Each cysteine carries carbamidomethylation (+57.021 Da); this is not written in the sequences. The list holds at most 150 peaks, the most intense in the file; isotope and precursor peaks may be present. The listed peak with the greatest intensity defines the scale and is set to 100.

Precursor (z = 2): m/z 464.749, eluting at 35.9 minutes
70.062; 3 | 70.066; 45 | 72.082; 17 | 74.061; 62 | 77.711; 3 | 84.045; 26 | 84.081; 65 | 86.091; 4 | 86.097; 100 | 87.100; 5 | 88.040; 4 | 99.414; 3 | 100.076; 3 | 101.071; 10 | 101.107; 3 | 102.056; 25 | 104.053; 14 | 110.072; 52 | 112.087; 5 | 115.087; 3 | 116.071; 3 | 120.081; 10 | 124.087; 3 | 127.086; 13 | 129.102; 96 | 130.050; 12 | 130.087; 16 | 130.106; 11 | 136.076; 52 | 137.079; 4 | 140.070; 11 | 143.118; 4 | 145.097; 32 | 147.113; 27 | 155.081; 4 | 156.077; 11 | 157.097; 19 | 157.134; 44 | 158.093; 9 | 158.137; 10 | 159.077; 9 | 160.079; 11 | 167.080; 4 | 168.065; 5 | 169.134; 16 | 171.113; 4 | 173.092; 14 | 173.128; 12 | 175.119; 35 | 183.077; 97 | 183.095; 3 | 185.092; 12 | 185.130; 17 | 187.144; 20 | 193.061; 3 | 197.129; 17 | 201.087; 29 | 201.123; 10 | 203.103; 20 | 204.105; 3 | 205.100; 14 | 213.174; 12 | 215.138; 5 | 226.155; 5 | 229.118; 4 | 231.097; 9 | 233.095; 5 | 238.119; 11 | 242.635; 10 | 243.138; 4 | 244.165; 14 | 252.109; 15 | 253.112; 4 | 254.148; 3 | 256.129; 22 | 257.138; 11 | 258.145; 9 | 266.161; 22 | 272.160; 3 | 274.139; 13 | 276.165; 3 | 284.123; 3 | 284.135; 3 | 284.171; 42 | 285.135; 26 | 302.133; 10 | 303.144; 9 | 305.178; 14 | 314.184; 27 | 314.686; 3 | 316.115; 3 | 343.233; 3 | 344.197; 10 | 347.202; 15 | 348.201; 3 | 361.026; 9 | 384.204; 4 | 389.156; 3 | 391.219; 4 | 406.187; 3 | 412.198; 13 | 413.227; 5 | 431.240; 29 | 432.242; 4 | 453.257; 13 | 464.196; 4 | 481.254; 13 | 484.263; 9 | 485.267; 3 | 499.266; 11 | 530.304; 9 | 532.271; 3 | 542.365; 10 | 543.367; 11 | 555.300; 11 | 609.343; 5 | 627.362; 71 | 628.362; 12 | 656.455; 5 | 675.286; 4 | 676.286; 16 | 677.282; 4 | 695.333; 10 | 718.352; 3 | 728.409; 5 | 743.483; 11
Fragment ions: 70.066 is Imm-P | 72.082 is Imm-V | 74.061 is Imm-T | 84.081 is Imm-K-NH3 | 101.107 is Imm-K | 102.056 is a1 | 110.072 is Imm-H | 120.081 is Imm-F | 129.102 is y1-H2O | 130.050 is b1 | 130.087 is y1-NH3 | 130.106 is y1-H2O M+1 | 147.113 is y1 | 173.092 is a2 | 183.077 is b2-H2O | 201.087 is b2 | 266.161 is y2-H2O | 274.139 is a3 | 284.123 is b3-H2O | 284.171 is y2 | 302.133 is b3 | 314.184 is y5^2+ | 314.686 is y5^2+ M+1 | 344.197 is int PVF | 384.204 is int VFH | 391.219 is y7-H2O^2+ | 413.227 is y3-H2O | 431.240 is y3 | 432.242 is y3 M+1 | 481.254 is int PVFH | 530.304 is y4 | 627.362 is y5 | 628.362 is y5 M+1 | 728.409 is y6
Best candidate: (ac)-SATPVFHK, 99%
Bonds covered: 7 of 7
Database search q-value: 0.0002
Stretches of unproven order: none

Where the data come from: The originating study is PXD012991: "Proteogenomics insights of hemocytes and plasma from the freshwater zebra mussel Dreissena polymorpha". The sample derives from Dreissena polymorpha. Enzyme: trypsin. Mass spectrometer: Q Exactive.